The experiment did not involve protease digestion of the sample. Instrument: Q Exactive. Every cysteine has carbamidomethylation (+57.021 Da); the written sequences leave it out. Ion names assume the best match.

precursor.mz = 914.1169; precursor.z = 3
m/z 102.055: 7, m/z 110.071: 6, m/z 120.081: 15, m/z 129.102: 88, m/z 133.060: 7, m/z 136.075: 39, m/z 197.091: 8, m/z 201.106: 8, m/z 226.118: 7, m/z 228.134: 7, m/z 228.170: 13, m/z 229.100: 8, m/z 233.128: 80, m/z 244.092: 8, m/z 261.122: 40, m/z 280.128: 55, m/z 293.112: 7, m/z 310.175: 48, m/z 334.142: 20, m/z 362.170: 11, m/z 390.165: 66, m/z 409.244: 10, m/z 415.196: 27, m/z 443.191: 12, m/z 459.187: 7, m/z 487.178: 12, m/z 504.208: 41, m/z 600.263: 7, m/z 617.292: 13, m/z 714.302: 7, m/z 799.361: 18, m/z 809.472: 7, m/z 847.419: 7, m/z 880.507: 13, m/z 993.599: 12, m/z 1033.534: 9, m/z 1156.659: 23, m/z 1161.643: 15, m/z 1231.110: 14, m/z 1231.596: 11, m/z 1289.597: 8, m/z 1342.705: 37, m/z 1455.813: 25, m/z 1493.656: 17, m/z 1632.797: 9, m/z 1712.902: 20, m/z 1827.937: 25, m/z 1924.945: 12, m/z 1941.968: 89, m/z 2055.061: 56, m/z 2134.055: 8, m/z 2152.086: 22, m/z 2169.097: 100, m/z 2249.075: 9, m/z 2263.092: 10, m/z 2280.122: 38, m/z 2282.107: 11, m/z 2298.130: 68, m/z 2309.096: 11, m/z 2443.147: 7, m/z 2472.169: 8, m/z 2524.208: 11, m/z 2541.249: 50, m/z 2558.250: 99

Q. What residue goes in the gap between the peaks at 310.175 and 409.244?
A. Observed 99.069, residue mass 99.068, matched to valine (V).

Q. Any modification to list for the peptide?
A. Yes, list cyclisation to pyroglutamate on the N-terminus.

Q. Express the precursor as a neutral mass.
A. 2739.329 Da [(m/z − 1.00728) × 3].

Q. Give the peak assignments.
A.
310.175 → y2
409.244 → y3
809.472 → y6
880.507 → y7
993.599 → y8
1156.659 → y9
1342.705 → y11
1455.813 → y12
1712.902 → y14
1827.937 → y15
1941.968 → y16
2055.061 → y17
2169.097 → y18
2298.130 → y19
1231.110 → y20(2+)
2558.250 → y21
280.128 → b3
443.191 → b4
799.361 → b7
1924.945 → y16-NH3
2152.086 → y18-NH3
2280.122 → y19-H2O
2541.249 → b22-H2O
415.196 → a4
228.134 → internal-NL
228.170 → internal-VK
233.128 → internal-PY-CO
244.092 → internal-EN
261.122 → internal-PY
293.112 → internal-YE
390.165 → internal-PYE
487.178 → internal-NDQE
504.208 → internal-PYEN
617.292 → internal-PYENL
102.055 → Imm-E
136.075 → Imm-Y

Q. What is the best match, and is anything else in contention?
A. [Gln->pyro-Glu]-QAPYENLNDQELGEYLARMLVKY (confidence 99%)

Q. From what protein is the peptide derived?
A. Secretogranin-2 (Scg2, Q03517, Mus musculus), residues 493 to 515.

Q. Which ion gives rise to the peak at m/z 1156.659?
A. Ion: y9. m/z: 1156.659. Corresponds to the last 9 residues (YLARMLVKY), charge 1+.

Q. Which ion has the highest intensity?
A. Peak at m/z 2169.097, assigned y18: the last 18 residues (NLNDQELGEYLARMLVKY), charge 1+.

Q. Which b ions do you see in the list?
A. b3, b4 and b7.